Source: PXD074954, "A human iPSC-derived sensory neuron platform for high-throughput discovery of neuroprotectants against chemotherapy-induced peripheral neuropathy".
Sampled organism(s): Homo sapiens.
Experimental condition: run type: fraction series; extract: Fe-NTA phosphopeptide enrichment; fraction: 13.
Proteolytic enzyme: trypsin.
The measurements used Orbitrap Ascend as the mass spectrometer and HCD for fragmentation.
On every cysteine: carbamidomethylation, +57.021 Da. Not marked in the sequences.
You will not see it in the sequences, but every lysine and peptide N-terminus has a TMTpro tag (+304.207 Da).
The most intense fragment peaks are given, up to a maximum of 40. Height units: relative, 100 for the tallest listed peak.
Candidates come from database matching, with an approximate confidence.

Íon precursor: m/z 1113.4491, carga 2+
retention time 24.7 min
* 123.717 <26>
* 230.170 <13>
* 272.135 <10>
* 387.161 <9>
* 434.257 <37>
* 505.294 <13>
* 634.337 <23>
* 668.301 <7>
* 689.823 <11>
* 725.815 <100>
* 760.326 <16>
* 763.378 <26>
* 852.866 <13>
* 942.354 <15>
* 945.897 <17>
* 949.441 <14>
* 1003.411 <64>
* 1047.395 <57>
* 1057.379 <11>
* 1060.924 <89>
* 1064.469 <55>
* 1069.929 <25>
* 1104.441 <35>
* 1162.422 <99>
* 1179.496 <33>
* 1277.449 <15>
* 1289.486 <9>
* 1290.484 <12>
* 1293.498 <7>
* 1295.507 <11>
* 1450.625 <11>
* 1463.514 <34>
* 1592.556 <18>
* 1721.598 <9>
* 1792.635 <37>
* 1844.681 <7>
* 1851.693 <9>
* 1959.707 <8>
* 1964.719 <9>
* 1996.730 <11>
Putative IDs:
1. EAEEGEDDRDS[Dehydrated]ANGEDDS | highly likely
Mods: dehydration on S11
Monoisotopic mass: 2224.8801 Da
Explained intensity: 82%
Bonds covered: 14 of 17
Protein: Heterogeneous nuclear ribonucleoproteins C1/C2 (HNRNPC, P07910)
Location: 289-306
Measured neutral mass: 2224.884 Da
Order taken from the database: G5-E6, A12-N13, G14-E15
Peak identities:
* 123.717 <26> <n/a>
* 230.170 <13> <n/a>
* 272.135 <10> <int. DR>
* 387.161 <9> <int. DDR>
* 434.257 <37> <b(1)>
* 505.294 <13> <b(2)>
* 634.337 <23> <b(3)>
* 668.301 <7> <b(9)^2>
* 689.823 <11> <n/a>
* 725.815 <100> <b(10)^2>
* 760.326 <16> <b(11)^2>
* 763.378 <26> <b(4)>
* 852.866 <13> <b(13)^2>
* 942.354 <15> <n/a>
* 945.897 <17> <b(15)^2>
* 949.441 <14> <b(6)>
* 1003.411 <64> <b(16)^2>
* 1047.395 <57> <y(10)>
* 1057.379 <11> <n/a>
* 1060.924 <89> <b(17)^2>
* 1064.469 <55> <b(7)>
* 1069.929 <25> <n/a>
* 1104.441 <35> <prec-H2O^2>
* 1162.422 <99> <y(11)>
* 1179.496 <33> <b(8)>
* 1277.449 <15> <y(12)>
* 1289.486 <9> <n/a>
* 1290.484 <12> <n/a>
* 1293.498 <7> <n/a>
* 1295.507 <11> <n/a>
* 1450.625 <11> <b(10)>
* 1463.514 <34> <y(14)>
* 1592.556 <18> <y(15)>
* 1721.598 <9> <y(16)>
* 1792.635 <37> <y(17)>
* 1844.681 <7> <n/a>
* 1851.693 <9> <n/a>
* 1959.707 <8> <n/a>
* 1964.719 <9> <n/a>
* 1996.730 <11> <n/a>